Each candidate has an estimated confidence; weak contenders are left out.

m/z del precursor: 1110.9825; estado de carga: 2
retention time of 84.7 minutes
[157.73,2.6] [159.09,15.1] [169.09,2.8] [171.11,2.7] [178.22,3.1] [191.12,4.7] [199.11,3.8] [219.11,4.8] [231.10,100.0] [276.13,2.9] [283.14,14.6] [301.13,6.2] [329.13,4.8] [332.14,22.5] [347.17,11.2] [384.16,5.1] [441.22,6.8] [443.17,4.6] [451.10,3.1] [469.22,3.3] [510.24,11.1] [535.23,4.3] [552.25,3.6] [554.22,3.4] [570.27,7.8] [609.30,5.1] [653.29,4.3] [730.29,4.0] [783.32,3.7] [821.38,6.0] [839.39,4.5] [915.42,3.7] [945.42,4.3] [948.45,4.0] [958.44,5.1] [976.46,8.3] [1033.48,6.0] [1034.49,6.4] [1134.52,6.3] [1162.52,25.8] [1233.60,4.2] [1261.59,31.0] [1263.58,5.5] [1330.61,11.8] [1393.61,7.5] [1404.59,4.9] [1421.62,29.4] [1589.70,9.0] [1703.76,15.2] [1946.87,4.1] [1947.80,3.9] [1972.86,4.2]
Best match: AFQYVETHGEVC[Carbamidomethyl]PANWTPD
Confidence: almost certain
Chemical formula: C99H137N25O32S
Theoretical neutral mass: 2219.9582 Da
Mass error: -3.5 ppm
Share of listed intensity explained: 83%
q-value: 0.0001
Source protein: Thioredoxin-dependent peroxide reductase, mitochondrial (PRDX3, P30048)
Observed mass: 2219.950 Da
Specificity: one end was not made by the enzyme
Order taken from the database: A1-F2, E6-T7, P13-A14, P18-D19
Assigned peaks: y(2) = 231.10, b(11) = 1261.59, b(12) = 1421.62, b(10) = 1162.52, y(3) = 332.14, b(15) = 1703.76, imm(W) = 159.09, int. PAN = 283.14, b(3) = 347.17, b(4) = 510.24, b(14) = 1589.70, b(8) = 976.46, int. PANWT = 570.27, b(9) isotope = 1034.49, a(10) = 1134.52, int. NW = 301.13, b(9) = 1033.48, b(7)-H2O = 821.38, b(8)-H2O = 958.44, b(5) = 609.30, b(12)-NH3 = 1404.59, int. C[Carbamidomethyl]PA = 329.13, b(2) = 219.11, a(2) = 191.12, int. C[Carbamidomethyl]PAN = 443.17, b(7) = 839.39, b(16) 2+ = 945.42, b(17)-H2O = 1972.86, a(11) = 1233.60, a(8) = 948.45, int. TP = 199.11, y(7)-NH3 = 783.32, int. FQ = 276.13, int. TP-CO = 171.11

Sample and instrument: Species sampled: Homo sapiens. Conditions of this sample: material: retinal pigment epithelium, organelle-enriched fraction; clinical group: no AMD (Minnesota Grading System stage 1). The peptides result from digestion with trypsin. The data come from Orbitrap Fusion Lumos.